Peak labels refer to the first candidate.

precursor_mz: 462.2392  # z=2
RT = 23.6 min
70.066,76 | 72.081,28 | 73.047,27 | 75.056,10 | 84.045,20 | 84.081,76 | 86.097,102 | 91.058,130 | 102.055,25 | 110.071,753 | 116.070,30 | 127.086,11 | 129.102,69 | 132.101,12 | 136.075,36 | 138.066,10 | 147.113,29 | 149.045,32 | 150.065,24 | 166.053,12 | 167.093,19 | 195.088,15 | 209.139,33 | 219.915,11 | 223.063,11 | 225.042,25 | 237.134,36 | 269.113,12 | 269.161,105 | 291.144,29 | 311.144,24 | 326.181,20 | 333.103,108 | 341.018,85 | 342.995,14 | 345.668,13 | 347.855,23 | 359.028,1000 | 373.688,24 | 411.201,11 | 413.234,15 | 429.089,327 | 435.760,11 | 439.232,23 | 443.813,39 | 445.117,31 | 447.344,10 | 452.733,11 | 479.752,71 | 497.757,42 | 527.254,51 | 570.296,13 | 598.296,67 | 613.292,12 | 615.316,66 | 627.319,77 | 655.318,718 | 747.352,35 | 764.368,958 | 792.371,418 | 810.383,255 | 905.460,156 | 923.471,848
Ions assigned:
132.101	y1 +L
269.161	y2 +H
326.181	y3 +G
613.292	y6 +SEA
527.254	b5
598.296	b6 +A
655.318	b7 +G
792.371	b8 +H
127.086	a2
570.296	a6
627.319	a7
923.471	precursor
70.066	imm P
84.045	imm E-18
86.097	imm L/I
102.055	imm E
110.071	imm H
Matches:
1) GPRSEAGHL | high
Calculated mass: 922.4621 Da; Bonds covered: 5 of 8; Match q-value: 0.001

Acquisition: The sample was sourced from Homo sapiens. Recorded for this sample: extract: MHC class I immunoprecipitated peptides. There was no protease digestion in this experiment. Note that the instrument was orbitrap.